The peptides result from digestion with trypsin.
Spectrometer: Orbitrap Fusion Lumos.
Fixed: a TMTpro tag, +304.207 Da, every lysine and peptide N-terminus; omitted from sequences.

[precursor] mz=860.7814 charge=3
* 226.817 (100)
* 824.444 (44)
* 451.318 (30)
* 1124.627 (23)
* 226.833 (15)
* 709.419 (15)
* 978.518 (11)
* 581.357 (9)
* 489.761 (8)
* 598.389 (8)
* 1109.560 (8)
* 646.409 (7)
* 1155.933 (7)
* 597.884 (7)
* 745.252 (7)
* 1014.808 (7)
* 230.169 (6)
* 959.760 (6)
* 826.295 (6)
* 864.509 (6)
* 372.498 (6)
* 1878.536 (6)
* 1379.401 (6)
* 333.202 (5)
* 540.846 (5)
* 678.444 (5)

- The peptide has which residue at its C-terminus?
  Lysine, i.e. K.

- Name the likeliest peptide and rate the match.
  YLQDPGMM(ox)SIPYADNLK - 0.95; alternatively YLQDPGM(ox)MSIPYADNLK - 0.05
The fragments leave the site open.

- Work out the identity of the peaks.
  451.318 is y1, 678.444 is y3, 864.509 is y5, 1124.627 is y7, 581.357 is b2, 709.419 is b3, 824.444 is b4, 978.518 is b6, 1109.560 is b7

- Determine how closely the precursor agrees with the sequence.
  By calculation the m/z is 860.7826, which means an error of -1.4 ppm.

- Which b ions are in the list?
  b2, b3, b4, b6 and b7.